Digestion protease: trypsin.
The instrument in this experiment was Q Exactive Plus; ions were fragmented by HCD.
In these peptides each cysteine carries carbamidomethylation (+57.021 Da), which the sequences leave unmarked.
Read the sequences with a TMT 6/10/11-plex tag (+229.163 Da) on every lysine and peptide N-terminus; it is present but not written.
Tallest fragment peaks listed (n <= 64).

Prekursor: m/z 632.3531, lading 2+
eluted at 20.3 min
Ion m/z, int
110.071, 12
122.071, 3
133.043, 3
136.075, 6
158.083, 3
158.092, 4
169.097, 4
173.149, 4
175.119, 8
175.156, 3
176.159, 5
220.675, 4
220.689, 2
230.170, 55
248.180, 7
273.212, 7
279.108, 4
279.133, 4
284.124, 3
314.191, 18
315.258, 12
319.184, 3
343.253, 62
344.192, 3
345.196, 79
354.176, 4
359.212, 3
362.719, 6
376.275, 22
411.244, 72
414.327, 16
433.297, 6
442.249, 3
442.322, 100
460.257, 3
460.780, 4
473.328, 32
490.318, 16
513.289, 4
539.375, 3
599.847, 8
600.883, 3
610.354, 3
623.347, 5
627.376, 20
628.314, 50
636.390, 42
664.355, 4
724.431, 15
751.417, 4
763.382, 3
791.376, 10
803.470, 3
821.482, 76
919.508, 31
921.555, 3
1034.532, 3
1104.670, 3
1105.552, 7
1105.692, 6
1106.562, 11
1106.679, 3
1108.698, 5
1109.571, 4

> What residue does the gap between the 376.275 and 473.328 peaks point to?
Peak-to-peak difference 97.053; matches proline (P), residue mass 97.053.

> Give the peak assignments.
ion	m/z
y1 +K	376.275
y2 +P	473.328
y3 +Y	636.390
y4 +D	751.417
y6 +PA	919.508
y6^2	460.257
b1 +D	345.196
b2 +P	442.249
b3 +A	513.289
b4 +D	628.314
b5 +Y	791.376
a5	763.382
p-18^2	623.347
int(PAD)	284.124
immonium Y	136.075
whole tag	230.170

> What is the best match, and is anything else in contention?
DPADYPK [0.99]
Probable co-eluting peptide: LVPPHGGK, 2+, precursor 631.90. Ions: y2 433.297, b2 442.322, y3 490.318, b3 539.375, y4 627.376, y5 724.431, y6 821.482